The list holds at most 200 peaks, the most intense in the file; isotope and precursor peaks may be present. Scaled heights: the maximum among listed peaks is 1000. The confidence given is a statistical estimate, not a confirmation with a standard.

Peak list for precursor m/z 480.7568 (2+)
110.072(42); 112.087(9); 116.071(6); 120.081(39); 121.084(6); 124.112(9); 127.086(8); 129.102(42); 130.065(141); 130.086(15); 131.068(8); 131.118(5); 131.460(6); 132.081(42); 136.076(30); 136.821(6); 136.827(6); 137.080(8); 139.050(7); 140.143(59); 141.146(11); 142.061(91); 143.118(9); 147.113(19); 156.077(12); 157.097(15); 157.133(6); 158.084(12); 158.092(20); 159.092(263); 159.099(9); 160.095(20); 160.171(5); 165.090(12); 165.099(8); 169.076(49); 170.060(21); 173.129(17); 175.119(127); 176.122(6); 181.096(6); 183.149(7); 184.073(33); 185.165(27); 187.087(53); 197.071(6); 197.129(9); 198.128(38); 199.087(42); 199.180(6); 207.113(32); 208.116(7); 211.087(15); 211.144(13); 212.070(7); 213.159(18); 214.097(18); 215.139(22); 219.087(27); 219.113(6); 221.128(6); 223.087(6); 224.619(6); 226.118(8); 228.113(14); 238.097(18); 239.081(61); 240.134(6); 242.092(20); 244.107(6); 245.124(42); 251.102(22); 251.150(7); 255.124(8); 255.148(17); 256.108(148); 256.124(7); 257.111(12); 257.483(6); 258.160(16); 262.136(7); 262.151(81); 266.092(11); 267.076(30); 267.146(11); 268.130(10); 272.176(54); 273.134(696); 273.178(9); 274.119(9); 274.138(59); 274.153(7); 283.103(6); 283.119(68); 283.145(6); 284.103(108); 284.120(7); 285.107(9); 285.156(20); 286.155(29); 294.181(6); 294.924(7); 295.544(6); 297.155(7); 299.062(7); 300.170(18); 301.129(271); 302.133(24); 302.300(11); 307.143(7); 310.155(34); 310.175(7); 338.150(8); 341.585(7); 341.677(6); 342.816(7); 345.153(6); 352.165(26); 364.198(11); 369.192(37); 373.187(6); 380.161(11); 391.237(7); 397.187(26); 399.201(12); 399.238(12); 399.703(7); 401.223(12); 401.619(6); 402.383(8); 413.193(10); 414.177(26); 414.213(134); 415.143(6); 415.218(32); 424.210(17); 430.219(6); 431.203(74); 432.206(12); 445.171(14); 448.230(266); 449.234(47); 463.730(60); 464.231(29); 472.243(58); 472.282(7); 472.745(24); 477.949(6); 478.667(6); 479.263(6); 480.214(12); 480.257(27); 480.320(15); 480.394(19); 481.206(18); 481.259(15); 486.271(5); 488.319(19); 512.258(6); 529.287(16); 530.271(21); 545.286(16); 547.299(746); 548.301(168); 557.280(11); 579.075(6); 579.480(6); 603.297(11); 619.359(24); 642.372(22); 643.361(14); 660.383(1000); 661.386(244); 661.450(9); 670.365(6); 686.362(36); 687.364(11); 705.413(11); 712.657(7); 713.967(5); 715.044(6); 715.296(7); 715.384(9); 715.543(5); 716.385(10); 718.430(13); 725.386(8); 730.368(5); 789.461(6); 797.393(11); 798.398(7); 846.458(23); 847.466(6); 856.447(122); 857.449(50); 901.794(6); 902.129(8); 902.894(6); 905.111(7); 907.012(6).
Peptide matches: {"NWIVWSR": "firm"}
Calculated monoisotopic mass: 959.4977 Da | Intensity explained: 67% | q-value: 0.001 | Protein's organism: Phaffia rhodozyma | Precursor neutral mass: 959.499 Da
What each peak is: y5 (660.383), y4 (547.299), a2 (273.134), b2 (301.129), y3 (448.230), W immonium (159.092), y5 M+1 (661.386), y4 M+1 (548.301), WS-H2O internal (256.108), b3 (414.213), y1 (175.119), b2-NH3 (284.103), y2 (262.151), y3-NH3 (431.203), b2-H2O (283.119), a2 M+1 (274.138), precursor-NH3²⁺ (472.243), WI-CO internal (272.176), y3 M+1 (449.234), y2-NH3 (245.124), b3 M+1 (415.218), VW internal (286.155), IV-CO internal (185.165), b3-NH3 (397.187), b2 M+1 (302.133), precursor-NH3²⁺ M+1 (472.745), y6 (846.458), y5-H2O (642.372), y4-NH3 (530.271), y1-NH3 (158.092), W immonium M+1 (160.095), IV internal (213.159), WI internal (300.170), y4-H2O (529.287), VW-CO internal (258.160), y5-NH3 (643.361), y3-NH3 M+1 (432.206), WIV internal (399.238), WS-H2O internal M+1 (257.111), WI-CO internal M+1 (273.178), R-NH3 immonium (112.087), b2-NH3 M+1 (285.107), WS internal (274.119), y4²⁺ (274.153), b2-H2O M+1 (284.120), y3-H2O (430.219), y6 M+1 (847.466), VWS internal (373.187), y1 M+1 (176.122), IVWS internal (486.271)

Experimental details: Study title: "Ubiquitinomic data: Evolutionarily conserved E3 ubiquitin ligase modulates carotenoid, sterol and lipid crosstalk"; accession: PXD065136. Organism(s): Phaffia rhodozyma. Peptides were generated by digestion with trypsin. Data were collected with HCD fragmentation on Q Exactive HF-X.